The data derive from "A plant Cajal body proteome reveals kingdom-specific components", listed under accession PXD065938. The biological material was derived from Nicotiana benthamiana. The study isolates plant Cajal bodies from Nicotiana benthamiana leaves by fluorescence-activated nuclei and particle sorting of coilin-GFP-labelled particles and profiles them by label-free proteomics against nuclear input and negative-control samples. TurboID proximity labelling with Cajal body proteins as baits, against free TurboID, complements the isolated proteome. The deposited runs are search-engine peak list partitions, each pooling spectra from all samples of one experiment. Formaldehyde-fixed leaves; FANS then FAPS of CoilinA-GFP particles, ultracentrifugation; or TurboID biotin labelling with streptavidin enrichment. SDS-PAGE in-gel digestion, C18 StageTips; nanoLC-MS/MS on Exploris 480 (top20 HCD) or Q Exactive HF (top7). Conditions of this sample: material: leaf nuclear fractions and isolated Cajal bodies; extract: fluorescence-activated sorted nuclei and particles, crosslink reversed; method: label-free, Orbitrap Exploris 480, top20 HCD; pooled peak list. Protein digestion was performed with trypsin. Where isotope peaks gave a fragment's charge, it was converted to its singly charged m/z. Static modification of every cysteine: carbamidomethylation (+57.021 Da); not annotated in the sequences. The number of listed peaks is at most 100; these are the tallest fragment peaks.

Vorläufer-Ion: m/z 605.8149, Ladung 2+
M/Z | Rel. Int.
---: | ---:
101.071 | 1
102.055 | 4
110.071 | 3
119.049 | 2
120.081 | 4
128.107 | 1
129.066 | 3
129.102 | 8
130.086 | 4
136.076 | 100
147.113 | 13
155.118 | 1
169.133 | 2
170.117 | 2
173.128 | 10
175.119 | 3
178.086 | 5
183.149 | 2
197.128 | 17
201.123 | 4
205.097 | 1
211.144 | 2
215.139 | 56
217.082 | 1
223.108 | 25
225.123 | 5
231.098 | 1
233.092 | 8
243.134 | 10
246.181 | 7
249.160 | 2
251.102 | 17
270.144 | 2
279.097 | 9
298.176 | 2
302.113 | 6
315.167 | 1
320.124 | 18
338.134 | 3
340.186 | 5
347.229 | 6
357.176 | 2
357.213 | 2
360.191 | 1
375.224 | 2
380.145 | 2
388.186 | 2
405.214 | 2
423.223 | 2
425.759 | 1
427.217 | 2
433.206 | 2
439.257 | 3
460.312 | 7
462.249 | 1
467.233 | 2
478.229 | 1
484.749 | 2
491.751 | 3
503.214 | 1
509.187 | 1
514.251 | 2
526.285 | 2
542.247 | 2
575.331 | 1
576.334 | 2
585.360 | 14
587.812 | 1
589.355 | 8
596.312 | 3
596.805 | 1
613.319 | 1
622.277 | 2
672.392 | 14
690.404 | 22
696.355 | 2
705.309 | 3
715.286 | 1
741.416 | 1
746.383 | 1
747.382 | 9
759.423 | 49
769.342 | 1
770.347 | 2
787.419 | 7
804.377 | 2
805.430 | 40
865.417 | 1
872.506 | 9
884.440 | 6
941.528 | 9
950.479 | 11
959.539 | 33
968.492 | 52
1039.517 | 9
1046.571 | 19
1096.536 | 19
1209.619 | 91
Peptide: EIYDTELTVK
Certainty: 99%
Other contenders: none found
Modified residues: none
Calculated monoisotopic mass: 1209.6129 Da
Precursor error: +2.0 ppm
Intensity explained: 49%
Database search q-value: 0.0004
Residues whose order the peaks leave open: E1-I2
Labelled peaks: 136.076 = imm. Y | 215.139 = a2 | 968.492 = y8 | 805.430 = y7 | 690.404 = y6 | 251.102 = int(YD-CO) | 672.392 = y6-H2O | 147.113 = y1 | 950.479 = y8-H2O | 173.128 = int(TV-CO) | 243.134 = b2 | 279.097 = int(YD) | 589.355 = y5 | 129.102 = y1-H2O | 246.181 = y2 | 460.312 = y4 | 787.419 = y7-H2O | 347.229 = y3 | 225.123 = b2-H2O | 201.123 = int(TV) | 102.055 = a1 | 130.086 = y1-NH3 | 380.145 = int(YDT) | 484.749 = y8^2+ | 622.277 = b5 | 388.186 = b3-H2O | 217.082 = int(DT) | 509.187 = int(YDTE) | 596.805 = prec-H2O^2+ | 503.214 = b4-H2O | 231.098 = int(TE)